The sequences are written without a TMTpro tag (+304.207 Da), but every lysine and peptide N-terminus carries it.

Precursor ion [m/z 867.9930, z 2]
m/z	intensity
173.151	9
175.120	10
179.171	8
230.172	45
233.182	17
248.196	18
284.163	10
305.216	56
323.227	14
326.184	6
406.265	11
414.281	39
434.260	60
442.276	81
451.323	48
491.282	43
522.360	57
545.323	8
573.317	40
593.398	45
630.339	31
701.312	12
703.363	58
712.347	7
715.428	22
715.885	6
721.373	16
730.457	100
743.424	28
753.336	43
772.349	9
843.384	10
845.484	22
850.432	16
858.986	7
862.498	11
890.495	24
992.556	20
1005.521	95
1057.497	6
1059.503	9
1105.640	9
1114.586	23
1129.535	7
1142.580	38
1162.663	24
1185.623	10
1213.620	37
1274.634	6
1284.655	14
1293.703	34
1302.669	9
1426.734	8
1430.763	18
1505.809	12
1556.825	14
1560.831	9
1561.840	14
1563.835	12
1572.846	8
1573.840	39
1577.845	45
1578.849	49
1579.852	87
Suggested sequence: HMGLFDHAAK
Chance of being right: 99%
PTMs: only the fixed ones | Formula: C66[13C]14H125N17[15N]4O19S | Mass error: +10.5 ppm | Bonds covered: 9 of 9 | Protein match: Isocitrate dehydrogenase [NAD] subunit alpha, mitochondrial (Idh3a, Q9D6R2) | Residues: 317-326 | Organism: Mus musculus | Neutral mass: 1733.971 Da | Order not shown by the fragments: none
Assignments:
173.151	9	none
175.120	10	none
179.171	8	none
230.172	45	none
233.182	17	none
248.196	18	none
284.163	10	none
305.216	56	cleaved tag
323.227	14	none
326.184	6	none
406.265	11	none
414.281	39	a1
434.260	60	none
442.276	81	b1
451.323	48	y1
491.282	43	none
522.360	57	y2
545.323	8	a2
573.317	40	b2
593.398	45	y3
630.339	31	b3
701.312	12	none
703.363	58	none
712.347	7	none
715.428	22	a4
715.885	6	none
721.373	16	none
730.457	100	y4
743.424	28	b4
753.336	43	none
772.349	9	none
843.384	10	none
845.484	22	y5
850.432	16	none
858.986	7	prec-H2O(2+)
862.498	11	a5
890.495	24	b5
992.556	20	y6
1005.521	95	b6
1057.497	6	none
1059.503	9	none
1105.640	9	y7
1114.586	23	a7
1129.535	7	none
1142.580	38	b7
1162.663	24	y8
1185.623	10	a8
1213.620	37	b8
1274.634	6	none
1284.655	14	b9
1293.703	34	y9
1302.669	9	none
1426.734	8	none
1430.763	18	none
1505.809	12	none
1556.825	14	none
1560.831	9	none
1561.840	14	none
1563.835	12	none
1572.846	8	none
1573.840	39	none
1577.845	45	none
1578.849	49	none
1579.852	87	none

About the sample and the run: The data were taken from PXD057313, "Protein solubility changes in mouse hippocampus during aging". Sample source (organism): Mus musculus. Sample conditions: run type: fraction series; material: hippocampus; fraction: 11. The digesting enzyme was trypsin. Instrument: Orbitrap Exploris 480; fragmentation: HCD.